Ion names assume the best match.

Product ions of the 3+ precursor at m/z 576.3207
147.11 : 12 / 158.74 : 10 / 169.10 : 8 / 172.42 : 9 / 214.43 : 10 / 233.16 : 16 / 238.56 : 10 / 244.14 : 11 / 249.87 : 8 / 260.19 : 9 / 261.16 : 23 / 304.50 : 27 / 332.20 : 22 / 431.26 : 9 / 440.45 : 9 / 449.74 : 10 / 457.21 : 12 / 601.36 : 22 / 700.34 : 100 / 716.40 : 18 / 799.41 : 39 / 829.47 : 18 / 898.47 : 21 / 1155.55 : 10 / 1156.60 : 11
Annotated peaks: 147.11 [y1], 244.14 [b2], 431.26 [y4], 449.74 [b8²⁺], 601.36 [y6], 700.34 [b6], 716.40 [y7], 799.41 [b7], 829.47 [y8], 898.47 [b8]
Likeliest peptide: SRPPFDVVIDGLNVAK
Match confidence: 99%
Could also be: none
Elemental formula: C78H127N21O23
Monoisotopic mass: 1725.9414 Da
Mass error: -0.6 ppm
Protein: Mitochondrial ribonuclease P catalytic subunit (PRORP, O15091)
Protein positions: 400-415
Organism: Homo sapiens
Order taken from the database: S1-R2, P3-D6, G11-L12, N13-A15

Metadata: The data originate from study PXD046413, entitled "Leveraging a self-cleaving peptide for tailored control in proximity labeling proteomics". The analysed material came from Homo sapiens. Proteolytic enzyme: trypsin. Acquisition instrument: Q Exactive HF. The software merged each recognised isotope cluster into one peak at charge 1.